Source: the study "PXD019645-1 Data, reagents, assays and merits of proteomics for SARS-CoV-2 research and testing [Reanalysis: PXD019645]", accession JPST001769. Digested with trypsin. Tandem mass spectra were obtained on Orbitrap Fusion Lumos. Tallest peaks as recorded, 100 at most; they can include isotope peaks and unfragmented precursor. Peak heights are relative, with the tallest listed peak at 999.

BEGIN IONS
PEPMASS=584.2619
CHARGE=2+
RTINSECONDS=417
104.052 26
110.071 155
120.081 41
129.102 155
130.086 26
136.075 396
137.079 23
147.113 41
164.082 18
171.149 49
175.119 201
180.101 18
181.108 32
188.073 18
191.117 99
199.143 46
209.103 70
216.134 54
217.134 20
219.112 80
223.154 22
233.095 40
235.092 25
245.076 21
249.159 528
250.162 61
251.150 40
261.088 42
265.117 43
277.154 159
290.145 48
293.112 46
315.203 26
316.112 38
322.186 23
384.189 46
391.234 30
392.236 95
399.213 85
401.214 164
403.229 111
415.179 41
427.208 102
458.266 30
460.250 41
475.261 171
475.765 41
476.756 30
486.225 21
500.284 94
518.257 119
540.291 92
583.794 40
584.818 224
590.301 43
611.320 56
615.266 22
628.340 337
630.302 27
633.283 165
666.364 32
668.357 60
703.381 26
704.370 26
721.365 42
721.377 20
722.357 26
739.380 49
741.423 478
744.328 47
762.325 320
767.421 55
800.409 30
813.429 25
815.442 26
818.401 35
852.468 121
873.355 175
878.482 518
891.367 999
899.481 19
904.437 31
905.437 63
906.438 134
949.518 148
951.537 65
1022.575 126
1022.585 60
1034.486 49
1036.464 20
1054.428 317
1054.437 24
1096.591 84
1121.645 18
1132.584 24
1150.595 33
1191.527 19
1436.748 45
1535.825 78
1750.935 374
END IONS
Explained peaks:
| m/z | ion |
|---|---|
| 175.119 | y1 |
| 290.145 | y2 |
| 403.229 | y3 |
| 518.257 | y4 |
| 633.283 | y5 |
| 762.325 | y6 |
| 891.367 | y7 |
| 1054.428 | y8 |
| 277.154 | b2 |
| 873.355 | y7-H2O |
| 249.159 | a2 |
| 136.075 | immonium Y |
| 137.079 | immonium Y isotope |
| 250.162 | a2 isotope |
Potential peptides:
1. LYEEDDLDR [99%]
Error: +0.1 ppm; Explained intensity: 37%; Bond coverage: 8 of 8; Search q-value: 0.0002; Measured neutral mass: 1166.509 Da; Residues whose order the peaks leave open: none